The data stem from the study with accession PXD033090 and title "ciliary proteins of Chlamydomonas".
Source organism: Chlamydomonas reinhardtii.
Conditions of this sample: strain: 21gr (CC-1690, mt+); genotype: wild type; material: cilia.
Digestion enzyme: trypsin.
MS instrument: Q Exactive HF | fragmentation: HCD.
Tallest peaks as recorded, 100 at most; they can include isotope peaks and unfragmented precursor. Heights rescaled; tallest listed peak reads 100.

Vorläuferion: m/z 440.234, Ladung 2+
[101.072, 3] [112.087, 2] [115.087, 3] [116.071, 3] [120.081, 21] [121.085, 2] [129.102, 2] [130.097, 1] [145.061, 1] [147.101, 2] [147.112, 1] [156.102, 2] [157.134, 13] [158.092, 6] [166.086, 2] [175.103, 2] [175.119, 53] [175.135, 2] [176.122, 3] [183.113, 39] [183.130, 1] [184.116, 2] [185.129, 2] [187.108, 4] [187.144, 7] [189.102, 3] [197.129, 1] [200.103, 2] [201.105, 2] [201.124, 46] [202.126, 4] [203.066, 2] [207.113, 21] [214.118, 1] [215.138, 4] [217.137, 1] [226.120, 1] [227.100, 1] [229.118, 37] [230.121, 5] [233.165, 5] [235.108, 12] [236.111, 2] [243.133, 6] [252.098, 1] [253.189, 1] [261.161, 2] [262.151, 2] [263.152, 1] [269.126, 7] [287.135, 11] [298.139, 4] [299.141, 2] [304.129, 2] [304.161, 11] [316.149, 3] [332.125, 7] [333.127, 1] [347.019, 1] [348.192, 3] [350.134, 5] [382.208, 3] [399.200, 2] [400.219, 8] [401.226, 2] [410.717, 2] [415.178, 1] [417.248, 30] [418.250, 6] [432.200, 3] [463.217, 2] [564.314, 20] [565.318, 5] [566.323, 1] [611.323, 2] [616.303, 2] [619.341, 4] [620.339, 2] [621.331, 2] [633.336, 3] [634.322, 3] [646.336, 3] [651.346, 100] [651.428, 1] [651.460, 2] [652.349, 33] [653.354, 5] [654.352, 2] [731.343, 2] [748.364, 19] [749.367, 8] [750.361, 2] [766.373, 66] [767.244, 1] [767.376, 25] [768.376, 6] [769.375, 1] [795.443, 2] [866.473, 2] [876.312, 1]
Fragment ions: 112.09 [immonium R-17]; 120.08 [immonium F]; 121.09 [immonium F isotope]; 158.09 [y1-17]; 175.12 [y1]; 176.12 [y1 isotope]; 201.12 [a2]; 202.13 [a2 isotope]; 203.07 [internal DS]; 207.11 [internal SF-28]; 215.14 [internal LE-28]; 229.12 [b2]; 230.12 [b2 isotope]; 233.17 [internal FL-28]; 235.11 [internal SF]; 236.11 [internal SF isotope]; 243.13 [internal LE]; 261.16 [internal FL]; 287.14 [y2-17]; 298.14 [b3-18]; 299.14 [b3-18 isotope]; 304.16 [y2]; 316.15 [b3]; 332.13 [internal DSF-18]; 333.13 [internal DSF-18 isotope]; 348.19 [internal SFL]; 350.13 [internal DSF]; 400.22 [y3-17]; 401.23 [y3-17 isotope]; 417.25 [y3]; 418.25 [y3 isotope]; 463.22 [b4]; 564.31 [y4]; 565.32 [y4 isotope]; 566.32 [y4 2nd isotope]; 633.34 [y5-18]; 634.32 [y5-17]; 651.35 [y5]; 652.35 [y5 isotope]; 653.35 [y5 2nd isotope]; 654.35 [y5 3rd isotope]; 748.36 [y6-18]; 749.37 [y6-18 isotope]; 766.37 [y6]; 767.38 [y6 isotope]; 768.38 [y6 2nd isotope]; 769.38 [y6 3rd isotope]
Sequence: LDSFLER
Confidence in the match: high, 99%
Elemental formula: C39H62N10O13
Calculated mass: 878.4498 Da
Observed mass: 878.453 Da
Residues whose order the peaks leave open: none